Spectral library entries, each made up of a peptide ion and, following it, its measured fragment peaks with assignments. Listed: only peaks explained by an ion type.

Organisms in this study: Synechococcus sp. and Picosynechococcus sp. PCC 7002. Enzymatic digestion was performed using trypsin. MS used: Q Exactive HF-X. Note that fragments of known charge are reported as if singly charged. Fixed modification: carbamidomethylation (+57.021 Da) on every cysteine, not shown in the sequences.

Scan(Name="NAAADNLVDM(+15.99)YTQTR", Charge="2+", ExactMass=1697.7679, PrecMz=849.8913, Mz=[229.129, 230.077, 239.114, 240.097, 257.124, 258.107, 276.166, 301.113, 328.162, 343.163, 372.152, 404.225, 414.194, 443.186, 505.270, 540.206, 653.288, 668.331, 670.314, 751.369, 752.360, 769.384, 815.373, 866.398, 930.395, 965.464, 1029.461, 1078.544, 1142.546, 1256.589, 1371.613, 1378.651, 1442.640, 1513.697], intensity=[17.2, 7.2, 9.5, 22.8, 73.5, 6.2, 23.1, 7.8, 9.6, 6.2, 5.6, 16.5, 9.4, 6.6, 27.1, 18.2, 20.6, 20.2, 12.4, 25.3, 10.6, 6.4, 24.0, 62.3, 87.3, 73.2, 100.0, 29.3, 19.4, 18.7, 27.2, 49.0, 43.3, 9.8], ann=["a3", "DN internal", "b3-H2O", "b3-NH3", "b3", "AAD internal", "y2", "ADN internal", "b4", "DNL internal", "AADN internal", "y3", "ADNL internal", "b5", "y4", "b6-NH3", "b7-NH3", "y5", "b7", "b8-H2O", "b8-NH3", "b8", "y6", "b9-H2O", "y7", "y8-CH4SO", "y8", "y9-CH4SO", "y9", "y10", "y11", "y12-CH4SO", "y12", "y13"])
Posterior probability: 99%

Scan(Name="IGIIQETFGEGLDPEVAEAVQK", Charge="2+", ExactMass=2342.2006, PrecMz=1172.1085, Mz=[201.086, 228.134, 242.149, 257.160, 258.109, 258.145, 275.171, 284.196, 326.170, 341.146, 359.155, 369.285, 371.191, 374.237, 397.280, 412.252, 428.211, 445.277, 525.336, 526.245, 574.318, 597.288, 645.353, 654.377, 737.415, 744.419, 755.428, 884.486, 970.518, 1085.543, 1198.609, 1255.643, 1373.670, 1384.678, 1441.702, 1588.775, 1689.805, 1801.829, 1818.876, 1929.860, 1946.924], intensity=[3.7, 5.4, 16.1, 4.4, 7.6, 10.8, 8.4, 32.3, 7.8, 5.2, 3.3, 8.2, 9.7, 7.6, 5.8, 11.5, 3.3, 18.7, 5.2, 3.5, 8.9, 7.7, 29.2, 6.6, 4.5, 6.7, 3.6, 4.8, 100.0, 19.9, 4.8, 27.9, 4.3, 7.7, 42.3, 21.1, 23.4, 3.5, 6.4, 3.7, 8.9], ann=["AE internal", "VQ internal", "IQ internal", "y2-H2O", "QE internal", "y2-NH3", "y2", "b3", "LDP internal", "QET-H2O internal", "QET internal", "a4", "IQE internal", "y3", "b4", "GIIQ internal", "EAVQ internal", "y4", "b5", "PEVAE internal", "y5", "PEVAEA internal", "y6", "b6", "b7-H2O", "y7", "b7", "b8-H2O", "y9", "y10", "y11", "y12", "b13", "y13", "y14", "y15", "y16", "y17-NH3", "y17", "y18-NH3", "y18"])
Posterior probability: 99%